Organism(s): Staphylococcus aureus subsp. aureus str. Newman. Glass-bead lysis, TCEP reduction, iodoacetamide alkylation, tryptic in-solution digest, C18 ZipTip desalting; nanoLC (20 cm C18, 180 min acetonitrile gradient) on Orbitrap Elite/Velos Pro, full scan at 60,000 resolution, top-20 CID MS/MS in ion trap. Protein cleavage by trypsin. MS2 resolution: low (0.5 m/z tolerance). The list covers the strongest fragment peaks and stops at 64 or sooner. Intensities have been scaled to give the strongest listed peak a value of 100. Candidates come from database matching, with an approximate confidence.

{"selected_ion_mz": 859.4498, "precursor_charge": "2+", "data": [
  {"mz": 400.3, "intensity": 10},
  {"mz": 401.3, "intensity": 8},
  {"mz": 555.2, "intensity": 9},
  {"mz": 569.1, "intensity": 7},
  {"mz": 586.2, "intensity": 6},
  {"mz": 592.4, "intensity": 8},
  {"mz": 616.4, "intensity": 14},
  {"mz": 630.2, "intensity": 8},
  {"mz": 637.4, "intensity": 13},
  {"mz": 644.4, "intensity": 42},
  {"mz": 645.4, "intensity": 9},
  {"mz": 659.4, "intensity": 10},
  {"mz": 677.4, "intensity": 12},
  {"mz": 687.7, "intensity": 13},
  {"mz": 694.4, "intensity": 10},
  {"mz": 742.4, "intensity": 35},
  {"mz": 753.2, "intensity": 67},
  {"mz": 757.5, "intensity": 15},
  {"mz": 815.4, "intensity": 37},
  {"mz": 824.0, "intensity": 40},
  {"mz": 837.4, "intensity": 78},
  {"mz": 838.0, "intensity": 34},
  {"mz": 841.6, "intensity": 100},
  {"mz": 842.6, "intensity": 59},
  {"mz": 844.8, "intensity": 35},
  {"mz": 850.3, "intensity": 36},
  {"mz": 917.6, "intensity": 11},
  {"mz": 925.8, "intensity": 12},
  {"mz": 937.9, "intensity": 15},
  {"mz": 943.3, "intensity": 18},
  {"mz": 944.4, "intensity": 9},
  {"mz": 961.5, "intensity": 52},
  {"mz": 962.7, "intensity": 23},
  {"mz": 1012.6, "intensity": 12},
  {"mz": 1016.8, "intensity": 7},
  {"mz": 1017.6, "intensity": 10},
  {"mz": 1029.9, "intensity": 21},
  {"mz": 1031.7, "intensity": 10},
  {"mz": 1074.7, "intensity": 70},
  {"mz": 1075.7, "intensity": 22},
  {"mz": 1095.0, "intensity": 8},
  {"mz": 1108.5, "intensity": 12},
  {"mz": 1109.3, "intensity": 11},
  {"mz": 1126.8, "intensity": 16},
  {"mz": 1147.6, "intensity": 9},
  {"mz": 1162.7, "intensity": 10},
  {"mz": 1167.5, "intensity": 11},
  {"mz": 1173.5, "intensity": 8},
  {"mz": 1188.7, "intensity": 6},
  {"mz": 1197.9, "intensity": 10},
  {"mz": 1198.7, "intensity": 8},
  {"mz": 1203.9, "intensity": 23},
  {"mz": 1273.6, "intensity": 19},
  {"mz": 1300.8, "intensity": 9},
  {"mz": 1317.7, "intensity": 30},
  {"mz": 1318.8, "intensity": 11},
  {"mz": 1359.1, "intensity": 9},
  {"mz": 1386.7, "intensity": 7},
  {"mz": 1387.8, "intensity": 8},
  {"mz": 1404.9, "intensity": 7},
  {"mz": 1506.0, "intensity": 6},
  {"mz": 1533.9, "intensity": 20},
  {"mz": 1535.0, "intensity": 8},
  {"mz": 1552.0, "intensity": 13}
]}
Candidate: SFR[Label:13C(6)15N(4)]NEITPGNFIFR[Label:13C(6)15N(4)] [99%]
PTMs: a heavy SILAC label on R3 and a heavy SILAC label on R14
Molecular formula: C66[13C]12H116N14[15N]8O21
Precursor error: -0.0 ppm
Taxon: Staphylococcus aureus
Precursor neutral mass: 1716.885 Da
Marked peaks: y9 = 1074.7, y8 = 961.5, b5 = 644.4, precursor-H2O++ = 850.3, y12++ = 742.4, y11 = 1317.7, y10 = 1203.9, y8 isotope = 962.7, y9 isotope = 1075.7, b13 = 1533.9, b11 = 1273.6, b10 = 1126.8, b6 = 757.5, a5 = 616.4, b11++ = 637.4, b9 = 1012.6, y11 isotope = 1318.8, y11++ = 659.4, y11-NH3 = 1300.8, b5 isotope = 645.4, b3 = 401.3, y4 = 592.4, b12 isotope = 1387.8, b13 isotope = 1535.0, b12 = 1386.7, a13 = 1506.0